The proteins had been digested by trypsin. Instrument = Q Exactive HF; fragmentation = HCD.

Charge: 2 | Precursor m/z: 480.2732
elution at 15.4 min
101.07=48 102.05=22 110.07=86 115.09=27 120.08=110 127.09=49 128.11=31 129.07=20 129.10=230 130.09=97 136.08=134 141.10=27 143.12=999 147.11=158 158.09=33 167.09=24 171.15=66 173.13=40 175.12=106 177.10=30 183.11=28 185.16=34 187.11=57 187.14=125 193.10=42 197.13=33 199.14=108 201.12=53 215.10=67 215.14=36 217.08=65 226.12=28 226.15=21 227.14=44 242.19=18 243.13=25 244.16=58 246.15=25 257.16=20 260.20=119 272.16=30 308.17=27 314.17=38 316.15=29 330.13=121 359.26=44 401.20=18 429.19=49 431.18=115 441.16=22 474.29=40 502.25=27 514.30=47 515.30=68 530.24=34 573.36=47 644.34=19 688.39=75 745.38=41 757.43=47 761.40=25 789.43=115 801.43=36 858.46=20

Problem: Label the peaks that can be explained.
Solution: 147.11 -> y1 +K; 260.20 -> y2 +L; 359.26 -> y3 +V; 474.29 -> y4 +D; 573.36 -> y5 +V; 688.39 -> y6 +D; 789.43 -> y7 +T; 272.16 -> b2 +[Carbamidomethyl]-IT; 129.10 -> y1-H2O; 130.09 -> y1-NH3; 242.19 -> y2-H2O; 143.12 -> a1; 244.16 -> a2; 314.17 -> int. VDV; 316.15 -> int. TDV; 330.13 -> int. DVD; 429.19 -> int. DVDV; 431.18 -> int. TDVD

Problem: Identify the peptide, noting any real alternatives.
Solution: [Carbamidomethyl]-ITDVDVLK - 90%

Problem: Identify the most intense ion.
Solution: It is a1 at m/z 143.12: the first residue (I), charge 1+, minus CO.

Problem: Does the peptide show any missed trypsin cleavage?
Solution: None were missed.